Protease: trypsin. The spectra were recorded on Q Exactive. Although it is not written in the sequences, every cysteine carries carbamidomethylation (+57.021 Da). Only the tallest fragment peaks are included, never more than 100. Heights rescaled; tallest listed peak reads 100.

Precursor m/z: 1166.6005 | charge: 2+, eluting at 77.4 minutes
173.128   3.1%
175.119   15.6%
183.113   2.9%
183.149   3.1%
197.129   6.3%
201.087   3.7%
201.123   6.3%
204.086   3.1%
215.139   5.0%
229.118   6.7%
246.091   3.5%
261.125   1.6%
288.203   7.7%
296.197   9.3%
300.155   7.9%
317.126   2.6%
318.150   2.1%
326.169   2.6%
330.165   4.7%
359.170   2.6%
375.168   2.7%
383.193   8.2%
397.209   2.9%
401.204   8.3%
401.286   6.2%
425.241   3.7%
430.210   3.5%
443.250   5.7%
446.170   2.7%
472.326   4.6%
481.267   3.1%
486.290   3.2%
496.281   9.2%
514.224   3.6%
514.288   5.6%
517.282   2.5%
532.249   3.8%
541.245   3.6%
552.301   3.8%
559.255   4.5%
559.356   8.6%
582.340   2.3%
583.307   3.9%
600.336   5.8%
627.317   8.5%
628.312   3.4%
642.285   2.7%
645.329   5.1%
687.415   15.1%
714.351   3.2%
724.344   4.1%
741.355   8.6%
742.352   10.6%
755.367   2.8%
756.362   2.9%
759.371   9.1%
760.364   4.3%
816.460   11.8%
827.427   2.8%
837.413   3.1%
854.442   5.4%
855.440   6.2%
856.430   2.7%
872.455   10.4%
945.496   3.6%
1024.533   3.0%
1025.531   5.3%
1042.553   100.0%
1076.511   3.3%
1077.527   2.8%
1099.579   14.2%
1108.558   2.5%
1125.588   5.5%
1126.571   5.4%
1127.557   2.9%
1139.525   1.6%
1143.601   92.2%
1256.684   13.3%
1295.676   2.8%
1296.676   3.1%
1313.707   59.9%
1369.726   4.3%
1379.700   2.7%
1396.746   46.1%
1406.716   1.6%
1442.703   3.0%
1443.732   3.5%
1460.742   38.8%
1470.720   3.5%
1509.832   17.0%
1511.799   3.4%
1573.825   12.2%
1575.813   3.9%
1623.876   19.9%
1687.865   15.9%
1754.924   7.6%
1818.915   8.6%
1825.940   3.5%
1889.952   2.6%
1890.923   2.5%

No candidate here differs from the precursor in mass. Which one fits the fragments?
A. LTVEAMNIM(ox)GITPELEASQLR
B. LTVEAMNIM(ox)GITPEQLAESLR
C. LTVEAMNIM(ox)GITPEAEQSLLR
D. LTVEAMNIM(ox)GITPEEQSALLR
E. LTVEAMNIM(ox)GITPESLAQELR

Answer: D
Matched ions (b and y): 20 for A, 20 for B, 21 for C, 24 for D and 20 for E.

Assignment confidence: 99%
Marked peaks: 173.128 [int TV-CO]; 175.119 [y1]; 183.113 [int TV-H2O]; 197.129 [b2-H2O]; 201.087 [int EA]; 201.123 [int TV]; 215.139 [b2]; 229.118 [int VE]; 246.091 [int MN]; 261.125 [int IM(ox)]; 288.203 [y2]; 296.197 [b3-H2O]; 300.155 [int VEA]; 317.126 [int AMN]; 318.150 [int IM(ox)G]; 330.165 [int TVE]; 375.168 [int NIM(ox)]; 401.204 [int TVEA]; 401.286 [y3]; 425.241 [b4-H2O]; 430.210 [int AMNI]; 443.250 [b4]; 446.170 [int EAMN]; 472.326 [y4]; 486.290 [a5]; 496.281 [b5-H2O]; 514.288 [b5]; 559.356 [y5]; 627.317 [b6-H2O]; 645.329 [b6]; 687.415 [y6]; 741.355 [b7-H2O]; 759.371 [b7]; 816.460 [y7]; 854.442 [b8-H2O]; 872.455 [b8]; 945.496 [y8]; 1024.533 [y9-H2O]; 1025.531 [y9-NH3]; 1042.553 [y9]; 1076.511 [b10]; 1125.588 [y10-H2O]; 1126.571 [y10-NH3]; 1143.601 [y10]; 1256.684 [y11]; 1296.676 [y12-NH3]; 1313.707 [y12]; 1396.746 [y13-CH4SO]; 1460.742 [y13]; 1509.832 [y14-CH4SO]; 1573.825 [y14]; 1623.876 [y15-CH4SO]; 1687.865 [y15]; 1818.915 [y16]; 1825.940 [y17-CH4SO]; 1889.952 [y17]